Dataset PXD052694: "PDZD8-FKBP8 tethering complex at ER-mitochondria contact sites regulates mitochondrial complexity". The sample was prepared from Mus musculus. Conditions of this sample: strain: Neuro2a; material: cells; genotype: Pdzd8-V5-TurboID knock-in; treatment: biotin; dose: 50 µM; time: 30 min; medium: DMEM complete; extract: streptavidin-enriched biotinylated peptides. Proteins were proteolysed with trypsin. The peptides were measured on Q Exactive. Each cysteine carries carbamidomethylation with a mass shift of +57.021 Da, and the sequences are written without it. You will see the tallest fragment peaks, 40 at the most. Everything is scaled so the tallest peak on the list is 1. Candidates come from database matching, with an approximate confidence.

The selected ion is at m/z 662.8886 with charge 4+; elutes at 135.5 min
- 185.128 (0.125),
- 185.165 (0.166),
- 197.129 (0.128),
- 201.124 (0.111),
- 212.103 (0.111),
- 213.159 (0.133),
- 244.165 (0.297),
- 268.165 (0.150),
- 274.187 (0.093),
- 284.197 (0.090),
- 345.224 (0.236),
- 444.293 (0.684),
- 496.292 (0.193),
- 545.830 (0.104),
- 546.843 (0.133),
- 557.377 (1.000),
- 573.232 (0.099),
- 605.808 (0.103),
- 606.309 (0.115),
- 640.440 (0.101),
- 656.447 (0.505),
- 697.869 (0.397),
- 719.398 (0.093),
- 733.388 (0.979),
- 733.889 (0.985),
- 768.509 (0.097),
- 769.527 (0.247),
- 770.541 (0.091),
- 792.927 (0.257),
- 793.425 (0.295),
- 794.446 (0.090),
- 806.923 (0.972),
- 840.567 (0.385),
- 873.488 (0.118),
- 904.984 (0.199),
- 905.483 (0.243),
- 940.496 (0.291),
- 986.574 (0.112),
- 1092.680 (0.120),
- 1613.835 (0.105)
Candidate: DGLVFAHPHHVLAAFPVALVLVAVR
Confidence: good
Calculated monoisotopic mass: 2647.5115 Da
Error: +5.2 ppm
Intensity explained: 76%
Bond coverage: 11 of 24
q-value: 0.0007
From protein: Ceramide synthase 4 (Cers4, Q9D6J1)
Protein positions: 29-53
Matched peaks: 185.128: internal-LA | 185.165: internal-LV-CO | 197.129: internal-PV | 213.159: internal-LV | 268.165: internal-PVA | 274.187: y2 | 284.197: internal-VLA | 345.224: y3 | 444.293: y4 | 557.377: y5 | 605.808: b11^2+ | 606.309: b11^2+ isotope | 656.447: y6 | 697.869: b13^2+ | 733.388: b14^2+ | 733.889: b14^2+ isotope | 769.527: y7 | 806.923: b15^2+ | 840.567: y8 | 904.984: b17^2+ | 905.483: b17^2+ isotope | 940.496: b18^2+